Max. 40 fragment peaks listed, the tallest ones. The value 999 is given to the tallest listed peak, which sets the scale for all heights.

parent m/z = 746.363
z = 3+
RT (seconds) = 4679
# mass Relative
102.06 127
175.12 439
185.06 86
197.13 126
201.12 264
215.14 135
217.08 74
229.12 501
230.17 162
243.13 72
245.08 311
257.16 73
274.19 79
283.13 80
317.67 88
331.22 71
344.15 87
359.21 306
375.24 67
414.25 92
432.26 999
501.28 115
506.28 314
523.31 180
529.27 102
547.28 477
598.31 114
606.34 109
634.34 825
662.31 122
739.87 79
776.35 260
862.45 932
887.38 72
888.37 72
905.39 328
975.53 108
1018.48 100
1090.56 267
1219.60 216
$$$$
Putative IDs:
  [TMT6plex]-EFQLDLDEIENDN[Deamidated]GTVR, probability 0.99
Modified residues: a TMT 6/10/11-plex tag on the N-terminus and deamidation on N13
Explained intensity: 90%
Bonds covered: 15 of 16
Source protein: Cytoskeleton-associated protein 5 (Ckap5, A2AGT5)
Taxon: Mus musculus
Residues the ladder does not order: L4-D5
Fragment ions: 102.06 immonium E | 175.12 y1 | 201.12 internal-TV | 215.14 internal-EI-CO | 217.08 internal-DE-CO | 229.12 internal-LD | 230.17 intact tag | 243.13 internal-EI | 245.08 internal-DE | 257.16 y2-NH3 | 274.19 y2 | 331.22 a1 | 344.15 internal-DLD | 359.21 b1 | 375.24 y3 | 414.25 y4-H2O | 432.26 y4 | 506.28 b2 | 529.27 y5-H2O | 547.28 y5 | 606.34 a3 | 634.34 b3 | 662.31 y6 | 776.35 y7 | 862.45 b5 | 887.38 y8-H2O | 888.37 y8-NH3 | 905.39 y8 | 975.53 b6 | 1018.48 y9 | 1090.56 b7 | 1219.60 b8

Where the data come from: This sample is of Mus musculus origin. The protease here was trypsin. The spectra come from Q Exactive Plus, and fragmentation was by HCD.